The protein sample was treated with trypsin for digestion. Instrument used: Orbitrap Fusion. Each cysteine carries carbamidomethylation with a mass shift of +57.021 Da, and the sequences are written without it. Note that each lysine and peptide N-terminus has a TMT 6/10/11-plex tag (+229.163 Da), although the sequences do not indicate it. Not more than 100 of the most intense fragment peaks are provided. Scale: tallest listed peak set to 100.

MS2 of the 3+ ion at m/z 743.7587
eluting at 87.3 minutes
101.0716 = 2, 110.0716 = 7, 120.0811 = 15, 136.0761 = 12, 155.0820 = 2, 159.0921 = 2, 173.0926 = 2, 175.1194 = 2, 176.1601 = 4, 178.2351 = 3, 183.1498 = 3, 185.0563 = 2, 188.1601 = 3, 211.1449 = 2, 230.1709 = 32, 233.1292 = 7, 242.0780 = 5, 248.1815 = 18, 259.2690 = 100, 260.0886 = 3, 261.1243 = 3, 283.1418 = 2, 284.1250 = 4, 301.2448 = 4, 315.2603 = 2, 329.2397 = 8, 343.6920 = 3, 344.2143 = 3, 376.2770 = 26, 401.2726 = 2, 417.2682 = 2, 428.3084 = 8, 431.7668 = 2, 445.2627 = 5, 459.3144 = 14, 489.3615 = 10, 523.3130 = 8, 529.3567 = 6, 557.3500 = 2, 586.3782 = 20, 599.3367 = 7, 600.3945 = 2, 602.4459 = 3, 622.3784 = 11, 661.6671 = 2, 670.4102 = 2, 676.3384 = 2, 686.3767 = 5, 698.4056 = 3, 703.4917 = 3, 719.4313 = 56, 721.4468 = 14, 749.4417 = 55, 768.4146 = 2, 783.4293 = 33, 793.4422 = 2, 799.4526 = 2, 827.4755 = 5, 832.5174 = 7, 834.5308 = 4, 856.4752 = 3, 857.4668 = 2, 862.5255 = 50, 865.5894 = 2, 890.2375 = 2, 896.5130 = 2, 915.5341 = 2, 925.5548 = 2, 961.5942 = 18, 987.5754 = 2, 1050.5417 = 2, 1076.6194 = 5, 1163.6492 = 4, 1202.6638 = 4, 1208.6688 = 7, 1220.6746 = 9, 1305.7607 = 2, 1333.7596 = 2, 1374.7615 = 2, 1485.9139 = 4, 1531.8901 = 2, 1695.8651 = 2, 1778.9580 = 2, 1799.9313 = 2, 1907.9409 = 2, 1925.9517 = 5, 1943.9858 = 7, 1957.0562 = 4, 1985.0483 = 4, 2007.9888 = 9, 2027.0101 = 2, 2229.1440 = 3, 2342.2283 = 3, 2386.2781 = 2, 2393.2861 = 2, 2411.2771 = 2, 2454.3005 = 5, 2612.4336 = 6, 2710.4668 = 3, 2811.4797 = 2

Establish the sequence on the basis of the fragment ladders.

The uncharged mass of the precursor at m/z 743.7587 (3+) is 2228.254 Da.

y series (read from the C-terminus; start 19.018, water plus a proton):
y1 376.2770: +357.2592 = K(+229.16)
y2 523.3130: +147.0360 = M(+15.99)
y3 686.3767: +163.0637 = Y
y4 783.4293: +97.0526 = P
y5 896.5130: +113.0837 = L/I
Interval from the last y ion to the full peptide (MH+): 1332.75 = an unassigned stretch

b series, reading in from the N-terminus, initial value a proton (1.007):
b1 329.2397: +328.2324 = V with the terminal +229.16
b2 428.3084: +99.0687 = V
b3 529.3567: +101.0483 = T
b4 586.3782: +57.0215 = G
b5 749.4417: +163.0635 = Y
b6 862.5255: +113.0838 = L/I
b7 961.5942: +99.0687 = V
b8 1076.6194: +115.0252 = a mass that would fit D
b9 1163.6492: +87.0298 = S
b10 1220.6746: +57.0254 = G
b11 1333.7596: +113.0850 = L/I

These steps get as far as VVTGYLV[115.0252 Da]SGLLPYM(+15.99)K, leaving the gaps open. L stands for leucine or isoleucine, which have the same mass.

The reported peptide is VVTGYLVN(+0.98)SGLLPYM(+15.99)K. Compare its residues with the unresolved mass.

- N(+0.98): calculated 115.027, observed 115.0252
Peptide mass: 2228.253 Da (calculated).

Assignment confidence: high, 99%
Interpreted peaks:
immonium Y 136.0761
intact tag 230.1709
internal N(+0.98)SG-H2O 242.0780
internal N(+0.98)SG 260.0886
a1 301.2448
b1 329.2397
y3^2 343.6920
y1 376.2770
b2 428.3084
y2-CH4SO 459.3144
y2 523.3130
b3 529.3567
b4 586.3782
y3-CH4SO 622.3784
y3 686.3767
y4-CH4SO 719.4313
a5 721.4468
b5 749.4417
y4 783.4293
y5-CH4SO 832.5174
a6 834.5308
b6 862.5255
y5 896.5130
b7 961.5942
b8 1076.6194
b9 1163.6492
b10-H2O 1202.6638
b10 1220.6746
a11 1305.7607
b11 1333.7596